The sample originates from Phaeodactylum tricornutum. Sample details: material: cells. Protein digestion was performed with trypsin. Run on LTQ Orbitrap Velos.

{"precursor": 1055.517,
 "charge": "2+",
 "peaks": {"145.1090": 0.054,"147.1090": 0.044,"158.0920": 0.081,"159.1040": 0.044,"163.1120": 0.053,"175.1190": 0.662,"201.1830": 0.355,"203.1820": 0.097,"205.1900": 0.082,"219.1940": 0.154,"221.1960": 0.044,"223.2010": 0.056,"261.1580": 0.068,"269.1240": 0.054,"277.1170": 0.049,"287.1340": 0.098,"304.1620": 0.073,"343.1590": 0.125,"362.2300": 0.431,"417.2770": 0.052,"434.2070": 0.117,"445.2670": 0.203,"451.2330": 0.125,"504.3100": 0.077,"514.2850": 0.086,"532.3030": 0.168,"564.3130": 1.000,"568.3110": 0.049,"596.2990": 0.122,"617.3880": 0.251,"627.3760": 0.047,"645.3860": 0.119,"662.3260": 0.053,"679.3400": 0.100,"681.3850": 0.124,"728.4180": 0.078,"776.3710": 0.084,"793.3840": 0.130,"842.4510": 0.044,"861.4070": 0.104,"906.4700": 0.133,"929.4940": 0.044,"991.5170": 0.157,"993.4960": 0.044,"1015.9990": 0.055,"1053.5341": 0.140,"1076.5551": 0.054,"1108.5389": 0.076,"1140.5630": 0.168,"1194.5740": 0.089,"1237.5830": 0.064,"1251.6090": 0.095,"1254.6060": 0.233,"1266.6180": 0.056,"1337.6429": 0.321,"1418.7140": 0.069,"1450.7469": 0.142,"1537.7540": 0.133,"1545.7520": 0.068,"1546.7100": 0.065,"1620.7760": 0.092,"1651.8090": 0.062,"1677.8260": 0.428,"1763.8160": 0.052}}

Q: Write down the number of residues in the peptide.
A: Number of residues: 15.

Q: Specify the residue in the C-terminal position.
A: Arginine [R].

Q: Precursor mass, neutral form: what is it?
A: Subtract 1.00728 from the m/z and multiply the result by 2: 2109.019 Da.

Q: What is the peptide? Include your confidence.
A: (+304.21)-GM(+15.99)SIM(+15.99)NSFINDIFER, probability 0.99

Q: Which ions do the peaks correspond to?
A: 158.09 [y_1-NH3], 175.12 [y_1], 261.16 [FI internal], 277.12 [FE internal], 287.13 [y_2-NH3], 304.16 [y_2], 343.16 [IND internal], 362.23 [b_1], 434.21 [y_3-NH3], 445.27 [b_2-CH4SO], 451.23 [y_3], 532.30 [b_3-CH4SO], 564.31 [y_4], 568.31 [a_3], 596.30 [b_3], 645.39 [b_4-CH4SO], 679.34 [y_5], 793.38 [y_6], 906.47 [y_7], 993.50 [b_7-CH4SO], 1053.53 [y_8], 1140.56 [y_9], 1237.58 [y_10-NH3], 1254.61 [y_10], 1337.64 [y_11-CH4SO], 1537.75 [y_13-CH4SO], 1546.71 [b_11]

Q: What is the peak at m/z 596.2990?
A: m/z 596.2990 is due to b_3, that is, the first 3 residues (GMS), charge 1+.

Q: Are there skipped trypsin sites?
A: The peptide contains none.

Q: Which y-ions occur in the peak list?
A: y1, y2, y3, y4, y5, y6, y7, y8, y9 and y10.